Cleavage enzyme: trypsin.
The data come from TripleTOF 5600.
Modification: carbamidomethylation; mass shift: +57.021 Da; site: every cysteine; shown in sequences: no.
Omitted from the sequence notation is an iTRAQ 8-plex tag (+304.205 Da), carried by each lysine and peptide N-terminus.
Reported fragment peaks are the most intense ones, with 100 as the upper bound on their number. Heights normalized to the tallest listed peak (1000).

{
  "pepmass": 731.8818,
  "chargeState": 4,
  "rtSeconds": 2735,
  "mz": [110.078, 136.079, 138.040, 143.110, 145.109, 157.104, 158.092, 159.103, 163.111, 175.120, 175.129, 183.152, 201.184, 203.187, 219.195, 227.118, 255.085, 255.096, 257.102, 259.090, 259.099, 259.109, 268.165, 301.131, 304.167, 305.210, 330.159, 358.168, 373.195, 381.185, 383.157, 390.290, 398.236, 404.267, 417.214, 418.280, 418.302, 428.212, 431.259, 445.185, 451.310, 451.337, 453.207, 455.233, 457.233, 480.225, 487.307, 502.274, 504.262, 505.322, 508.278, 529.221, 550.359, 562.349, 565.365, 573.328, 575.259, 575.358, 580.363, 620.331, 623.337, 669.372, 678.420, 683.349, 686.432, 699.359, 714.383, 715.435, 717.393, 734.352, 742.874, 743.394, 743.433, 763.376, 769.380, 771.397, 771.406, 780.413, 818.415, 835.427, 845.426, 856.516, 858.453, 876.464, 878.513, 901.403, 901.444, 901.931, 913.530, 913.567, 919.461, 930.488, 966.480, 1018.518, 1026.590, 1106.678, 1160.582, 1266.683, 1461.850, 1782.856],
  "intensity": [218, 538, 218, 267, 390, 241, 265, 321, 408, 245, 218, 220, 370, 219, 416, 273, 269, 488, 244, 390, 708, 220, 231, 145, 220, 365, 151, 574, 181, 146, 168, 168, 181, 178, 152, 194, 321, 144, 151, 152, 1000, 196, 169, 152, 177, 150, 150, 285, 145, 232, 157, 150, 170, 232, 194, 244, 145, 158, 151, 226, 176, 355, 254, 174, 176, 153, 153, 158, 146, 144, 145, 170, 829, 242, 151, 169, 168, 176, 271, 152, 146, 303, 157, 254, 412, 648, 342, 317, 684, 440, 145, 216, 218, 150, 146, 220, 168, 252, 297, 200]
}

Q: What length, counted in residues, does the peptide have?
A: Its length is 25 residues.

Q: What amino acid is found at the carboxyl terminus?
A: Arginine [R].

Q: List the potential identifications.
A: ISPAIDHLDAM(+15.99)DSDPLGLGLAVVER
Confidence: secure, 99%

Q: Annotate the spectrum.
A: y1-NH3 at 158.092; y1 at 175.120; y2 at 304.167; tag ion at 305.210; b1 at 418.302; b2 at 505.322; y11(2+) at 562.349; y5 at 573.328; b10(2+) at 669.372; y6 at 686.432; y7 at 743.433; y8 at 856.516; b14(2+) at 901.444; y9 at 913.530; y11-NH3 at 1106.678; b9 at 1266.683

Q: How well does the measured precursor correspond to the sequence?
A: With a calculated m/z of 731.8890, the error comes to -9.8 ppm.